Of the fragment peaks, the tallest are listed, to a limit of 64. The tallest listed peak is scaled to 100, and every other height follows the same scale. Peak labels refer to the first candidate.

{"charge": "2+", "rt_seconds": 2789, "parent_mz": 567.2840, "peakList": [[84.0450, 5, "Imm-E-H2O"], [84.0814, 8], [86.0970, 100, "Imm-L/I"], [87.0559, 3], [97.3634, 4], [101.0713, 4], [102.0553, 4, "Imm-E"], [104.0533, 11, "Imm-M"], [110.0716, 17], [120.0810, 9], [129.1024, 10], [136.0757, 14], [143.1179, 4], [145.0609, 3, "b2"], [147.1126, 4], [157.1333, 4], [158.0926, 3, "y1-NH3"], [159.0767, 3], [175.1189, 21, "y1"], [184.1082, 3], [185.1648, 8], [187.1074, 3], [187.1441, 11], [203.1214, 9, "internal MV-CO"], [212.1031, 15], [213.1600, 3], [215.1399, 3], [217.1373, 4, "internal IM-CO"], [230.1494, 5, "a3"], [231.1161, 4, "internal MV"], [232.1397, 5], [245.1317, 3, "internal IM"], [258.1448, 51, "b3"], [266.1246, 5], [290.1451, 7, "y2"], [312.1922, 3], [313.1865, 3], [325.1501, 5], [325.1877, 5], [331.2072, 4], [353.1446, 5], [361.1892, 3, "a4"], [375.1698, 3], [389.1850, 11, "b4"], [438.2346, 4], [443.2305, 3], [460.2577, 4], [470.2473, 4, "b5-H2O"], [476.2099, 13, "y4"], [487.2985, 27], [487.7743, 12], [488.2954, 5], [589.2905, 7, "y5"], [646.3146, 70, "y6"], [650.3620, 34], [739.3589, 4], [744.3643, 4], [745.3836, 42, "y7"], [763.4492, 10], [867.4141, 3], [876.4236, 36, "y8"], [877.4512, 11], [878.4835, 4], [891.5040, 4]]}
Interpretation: SGIMVGLGEDR
P(correct): 99%
Formula: C46H80N14O17S; Intensity explained: 58%; Protein's organism: Paracoccus denitrificans; Measured neutral mass: 1132.553 Da

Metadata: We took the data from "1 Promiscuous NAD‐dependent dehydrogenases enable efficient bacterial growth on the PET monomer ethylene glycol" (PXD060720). The sample was taken from Paracoccus denitrificans SD1. The sample: material: cells. Digest: trypsin. Fragmentation by HCD; spectra measured on Orbitrap Exploris 480.